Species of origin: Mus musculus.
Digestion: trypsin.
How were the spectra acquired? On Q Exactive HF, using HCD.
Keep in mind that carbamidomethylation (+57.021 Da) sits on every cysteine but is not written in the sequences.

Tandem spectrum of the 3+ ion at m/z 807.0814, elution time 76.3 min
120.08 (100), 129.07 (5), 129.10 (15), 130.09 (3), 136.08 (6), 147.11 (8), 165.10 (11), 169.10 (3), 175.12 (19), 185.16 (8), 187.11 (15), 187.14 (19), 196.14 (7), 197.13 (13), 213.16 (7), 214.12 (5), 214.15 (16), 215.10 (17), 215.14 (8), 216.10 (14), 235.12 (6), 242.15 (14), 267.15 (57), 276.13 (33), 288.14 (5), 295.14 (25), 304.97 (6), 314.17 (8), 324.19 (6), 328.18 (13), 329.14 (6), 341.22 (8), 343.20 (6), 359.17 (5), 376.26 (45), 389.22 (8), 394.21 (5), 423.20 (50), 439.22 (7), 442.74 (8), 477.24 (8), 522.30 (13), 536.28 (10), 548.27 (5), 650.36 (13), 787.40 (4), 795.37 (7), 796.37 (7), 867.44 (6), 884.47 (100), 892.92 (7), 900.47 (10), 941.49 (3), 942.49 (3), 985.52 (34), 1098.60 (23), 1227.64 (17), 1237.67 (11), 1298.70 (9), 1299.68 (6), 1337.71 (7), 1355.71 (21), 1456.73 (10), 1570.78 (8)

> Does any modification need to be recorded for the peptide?
No modifications to list.

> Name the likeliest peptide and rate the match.
FFQLVDVNTGAELTPHQTFVR, confident, 99%

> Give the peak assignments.
175.12 → y1 +R
522.30 → y4 +TFV
650.36 → y5 +Q
394.21 → y6²⁺ +H
884.47 → y7 +P
442.74 → y7²⁺
985.52 → y8 +T
1098.60 → y9 +L
1227.64 → y10 +E
1298.70 → y11 +A
1355.71 → y12 +G
1456.73 → y13 +T
1570.78 → y14 +N
942.49 → y17²⁺ +VDV
295.14 → b2 +FF
423.20 → b3 +Q
536.28 → b4 +L
867.44 → y7-NH3
1337.71 → y12-H2O
267.15 → a2
129.07 → int GA
185.16 → int LV-CO
187.11 → int VD-CO
187.14 → int LT-CO
197.13 → int LT-H2O
213.16 → int LV
214.12 → int VN
214.15 → int QL-CO
215.10 → int VD
215.14 → int LT
216.10 → int NT
235.12 → int PH
242.15 → int QL
276.13 → int FQ
314.17 → int VDV
328.18 → int LVD
329.14 → int DVN
341.22 → int QLV
389.22 → int FQL
120.08 → imm(F)

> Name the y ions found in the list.
y1, y4, y5, y6, y7, y8, y9, y10, y11, y12, y13, y14 and y17.

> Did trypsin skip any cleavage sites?
None were missed.